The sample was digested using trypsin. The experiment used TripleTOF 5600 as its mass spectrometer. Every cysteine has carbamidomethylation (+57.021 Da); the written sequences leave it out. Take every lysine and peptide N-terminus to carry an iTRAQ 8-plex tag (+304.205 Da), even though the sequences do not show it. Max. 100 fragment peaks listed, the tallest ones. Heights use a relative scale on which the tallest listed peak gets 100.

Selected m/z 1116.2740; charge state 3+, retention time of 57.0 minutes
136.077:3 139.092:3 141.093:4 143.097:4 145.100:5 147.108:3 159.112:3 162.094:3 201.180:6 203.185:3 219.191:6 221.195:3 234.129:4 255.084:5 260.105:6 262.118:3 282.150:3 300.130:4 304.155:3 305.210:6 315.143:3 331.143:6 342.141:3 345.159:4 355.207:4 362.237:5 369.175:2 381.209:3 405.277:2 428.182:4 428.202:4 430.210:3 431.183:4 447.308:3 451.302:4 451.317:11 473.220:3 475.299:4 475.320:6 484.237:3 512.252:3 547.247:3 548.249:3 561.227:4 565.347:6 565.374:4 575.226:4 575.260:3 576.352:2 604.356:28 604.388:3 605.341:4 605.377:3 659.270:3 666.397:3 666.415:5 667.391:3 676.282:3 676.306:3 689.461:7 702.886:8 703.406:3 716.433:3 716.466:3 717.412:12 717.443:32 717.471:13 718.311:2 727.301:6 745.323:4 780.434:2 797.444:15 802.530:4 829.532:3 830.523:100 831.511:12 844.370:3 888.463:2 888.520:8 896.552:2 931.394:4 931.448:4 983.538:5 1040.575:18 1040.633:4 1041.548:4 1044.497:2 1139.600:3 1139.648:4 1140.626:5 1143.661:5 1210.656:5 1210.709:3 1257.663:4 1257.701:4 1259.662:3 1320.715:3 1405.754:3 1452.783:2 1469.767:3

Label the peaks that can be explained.
260.105 MQ internal | 262.118 NF internal | 305.210 whole tag | 331.143 MQA internal | 362.237 b1 | 430.210 VMQA internal | 451.317 y1 | 475.320 b2 | 604.356 b3 | 666.415 y3 | 717.443 b4 | 780.434 y4-NH3 | 797.444 y4 | 802.530 a5 | 830.523 b5 | 983.538 y6 | 1040.575 y7 | 1139.648 y8 | 1143.661 b8 | 1210.656 y9 | 1257.701 b9 | 1320.715 y10-H2O | 1469.767 y11

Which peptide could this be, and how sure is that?
- GLELIPSENFTSVSVMQAVGSVMTNK: 99%

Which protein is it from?
Serine hydroxymethyltransferase (Ahy_A03g011220, A0A445DQ57), residues 77 to 102 (other genes whose proteins hold it: 4).